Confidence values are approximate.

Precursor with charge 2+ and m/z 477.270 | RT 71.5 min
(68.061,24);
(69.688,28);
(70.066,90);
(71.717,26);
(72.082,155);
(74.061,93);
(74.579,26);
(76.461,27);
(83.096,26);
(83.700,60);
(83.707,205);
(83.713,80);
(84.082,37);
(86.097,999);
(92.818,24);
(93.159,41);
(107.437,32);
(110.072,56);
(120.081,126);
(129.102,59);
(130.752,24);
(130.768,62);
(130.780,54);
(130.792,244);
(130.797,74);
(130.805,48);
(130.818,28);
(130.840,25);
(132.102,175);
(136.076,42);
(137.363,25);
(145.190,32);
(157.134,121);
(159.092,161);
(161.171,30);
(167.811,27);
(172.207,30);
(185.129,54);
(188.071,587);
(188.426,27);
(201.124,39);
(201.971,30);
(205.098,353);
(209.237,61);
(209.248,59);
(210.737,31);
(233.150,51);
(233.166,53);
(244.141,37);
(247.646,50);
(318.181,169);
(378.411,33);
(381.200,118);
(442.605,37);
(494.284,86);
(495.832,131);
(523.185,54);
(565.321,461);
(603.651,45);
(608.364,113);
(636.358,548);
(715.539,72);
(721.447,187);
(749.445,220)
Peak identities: 205.098 [y1], 318.181 [y2], 244.141 [b2], 381.200 [b3], 494.284 [b4], 247.646 [b4^2], 565.321 [b5], 636.358 [b6], 749.445 [b7], 608.364 [a6], 721.447 [a7], 157.134 [internal LA-CO], 185.129 [internal LA], 86.097 [immonium L/I], 110.072 [immonium H], 159.092 [immonium W]
Assignment: RSHLAALW - very strong
Mods: none; Formula: C44H68N14O10; Theoretical neutral mass: 952.5243 Da; Intensity explained: 52%; Bonds covered: 6 of 7; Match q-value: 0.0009; Protein: Basigin (BSG, P35613); Residues: 319-326; Species: Homo sapiens; Order not fixed by the main ion series: R1-S2

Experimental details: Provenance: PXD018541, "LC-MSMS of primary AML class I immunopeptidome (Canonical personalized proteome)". The sample is from Homo sapiens. The analysis was done without digesting the sample with a protease. For these measurements the instrument was Q Exactive HF.